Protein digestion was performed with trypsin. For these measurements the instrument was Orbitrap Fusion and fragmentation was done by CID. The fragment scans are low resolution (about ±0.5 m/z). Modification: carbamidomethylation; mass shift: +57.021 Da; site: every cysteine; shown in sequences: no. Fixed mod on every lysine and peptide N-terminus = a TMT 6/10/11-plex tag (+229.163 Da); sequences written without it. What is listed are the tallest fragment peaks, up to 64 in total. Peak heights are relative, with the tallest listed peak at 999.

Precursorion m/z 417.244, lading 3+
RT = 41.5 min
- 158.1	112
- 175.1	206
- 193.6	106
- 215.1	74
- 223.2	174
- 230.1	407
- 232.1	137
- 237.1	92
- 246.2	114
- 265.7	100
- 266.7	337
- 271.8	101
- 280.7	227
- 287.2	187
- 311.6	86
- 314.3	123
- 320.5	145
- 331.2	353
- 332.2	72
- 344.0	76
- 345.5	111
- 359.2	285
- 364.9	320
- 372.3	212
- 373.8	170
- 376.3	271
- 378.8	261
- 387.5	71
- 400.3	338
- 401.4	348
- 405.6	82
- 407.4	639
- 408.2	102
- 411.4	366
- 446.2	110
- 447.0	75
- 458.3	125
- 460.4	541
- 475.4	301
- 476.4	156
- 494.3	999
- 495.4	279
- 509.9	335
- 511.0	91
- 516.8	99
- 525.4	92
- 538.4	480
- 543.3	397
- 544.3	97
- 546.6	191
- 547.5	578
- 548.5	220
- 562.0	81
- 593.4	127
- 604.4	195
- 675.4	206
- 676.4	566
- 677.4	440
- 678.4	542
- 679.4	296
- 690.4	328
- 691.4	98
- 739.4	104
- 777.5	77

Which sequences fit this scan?
1) RSSPVYVGR (almost certain)

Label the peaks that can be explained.
* 158.1 = y1-NH3+
* 175.1 = y1+
* 215.1 = y2-NH3+
* 232.1 = y2+
* 237.1 = b2++
* 280.7 = b3++
* 331.2 = y3+
* 378.8 = b5++
* 411.4 = precursor-H2O+++
* 460.4 = b6++
* 494.3 = y4+
* 495.4 = y4+ iso1
* 509.9 = b7++
* 538.4 = b8++
* 593.4 = y5+
* 690.4 = y6+
* 691.4 = y6+ iso1
* 777.5 = y7+

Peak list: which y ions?
y1, y2, y3, y4, y5, y6 and y7.

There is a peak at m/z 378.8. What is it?
The ion observed at m/z 378.8 is b5++. It represents the first 5 residues (RSSPV), charge 2+.

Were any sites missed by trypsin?
1 found, after R1.